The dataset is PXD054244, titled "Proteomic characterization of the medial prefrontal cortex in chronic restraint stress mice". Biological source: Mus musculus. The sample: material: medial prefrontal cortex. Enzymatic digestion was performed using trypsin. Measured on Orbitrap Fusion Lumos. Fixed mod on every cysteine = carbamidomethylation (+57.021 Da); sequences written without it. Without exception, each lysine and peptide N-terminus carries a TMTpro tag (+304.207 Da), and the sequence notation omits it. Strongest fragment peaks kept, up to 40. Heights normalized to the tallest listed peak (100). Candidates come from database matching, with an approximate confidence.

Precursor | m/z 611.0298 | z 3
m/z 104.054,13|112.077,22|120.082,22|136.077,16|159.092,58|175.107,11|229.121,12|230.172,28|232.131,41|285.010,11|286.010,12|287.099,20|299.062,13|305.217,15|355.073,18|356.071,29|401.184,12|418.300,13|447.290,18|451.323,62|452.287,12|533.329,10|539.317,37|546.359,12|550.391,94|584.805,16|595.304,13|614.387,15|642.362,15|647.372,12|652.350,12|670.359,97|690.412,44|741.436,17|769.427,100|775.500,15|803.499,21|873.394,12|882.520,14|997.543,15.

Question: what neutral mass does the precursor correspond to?
Subtract 1.00728 from the m/z and multiply the result by 3: 1830.068 Da.

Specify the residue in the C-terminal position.
K = lysine.

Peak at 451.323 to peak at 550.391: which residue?
Observed 99.068, residue mass 99.068, matched to valine (V).

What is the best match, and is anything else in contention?
FSMVIDNGIVK (0.99)

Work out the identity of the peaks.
[(104.054, "imm(M)"), (120.082, "imm(F)"), (229.121, "int. ID"), (287.099, "int. DNG"), (305.217, "tag ion"), (451.323, "y1"), (452.287, "b1"), (539.317, "b2"), (550.391, "y2"), (642.362, "a3"), (652.350, "b3-H2O"), (670.359, "b3"), (741.436, "a4"), (769.427, "b4"), (882.520, "b5"), (997.543, "b6")]

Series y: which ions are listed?
y1 and y2.

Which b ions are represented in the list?
b1, b2, b3, b4, b5 and b6.